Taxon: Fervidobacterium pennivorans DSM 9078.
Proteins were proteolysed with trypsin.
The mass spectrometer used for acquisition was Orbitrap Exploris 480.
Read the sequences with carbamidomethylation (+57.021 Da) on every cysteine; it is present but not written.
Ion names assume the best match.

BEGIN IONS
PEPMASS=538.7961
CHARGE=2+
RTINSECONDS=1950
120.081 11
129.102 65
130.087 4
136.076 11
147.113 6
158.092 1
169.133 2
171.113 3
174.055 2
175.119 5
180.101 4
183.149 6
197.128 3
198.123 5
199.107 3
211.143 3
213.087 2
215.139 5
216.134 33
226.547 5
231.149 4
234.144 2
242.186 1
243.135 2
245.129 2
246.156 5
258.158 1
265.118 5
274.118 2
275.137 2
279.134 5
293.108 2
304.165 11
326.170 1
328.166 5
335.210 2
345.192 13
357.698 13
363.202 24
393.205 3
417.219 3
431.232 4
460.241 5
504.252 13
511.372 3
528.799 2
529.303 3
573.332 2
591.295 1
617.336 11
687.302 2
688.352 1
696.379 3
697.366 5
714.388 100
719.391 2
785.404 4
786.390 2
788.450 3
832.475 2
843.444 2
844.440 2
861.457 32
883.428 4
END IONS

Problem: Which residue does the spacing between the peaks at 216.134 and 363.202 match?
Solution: The spacing comes out at 147.068. That corresponds to phenylalanine (F), residue mass 147.068.

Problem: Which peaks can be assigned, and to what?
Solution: 120.081 -> Imm-F, 158.092 -> y1-NH3, 175.119 -> y1, 183.149 -> int(PL-CO), 198.123 -> b2-H2O, 199.107 -> b2-NH3, 211.143 -> int(PL), 216.134 -> b2, 245.129 -> int(FP), 335.210 -> a3, 345.192 -> b3-H2O, 357.698 -> y7 2+, 363.202 -> b3, 417.219 -> y4, 431.232 -> y8 2+, 504.252 -> y5, 617.336 -> y6, 696.379 -> y7-H2O, 697.366 -> y7-NH3, 714.388 -> y7, 843.444 -> y8-H2O, 844.440 -> y8-H2O isotope, 861.457 -> y8

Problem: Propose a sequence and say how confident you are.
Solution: SKFPLSANGR
Probability: 99%
Next best: none found

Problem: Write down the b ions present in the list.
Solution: b2 and b3.

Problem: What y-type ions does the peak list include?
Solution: y1, y4, y5, y6, y7 and y8.

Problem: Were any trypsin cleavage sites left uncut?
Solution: n = 1; after K2.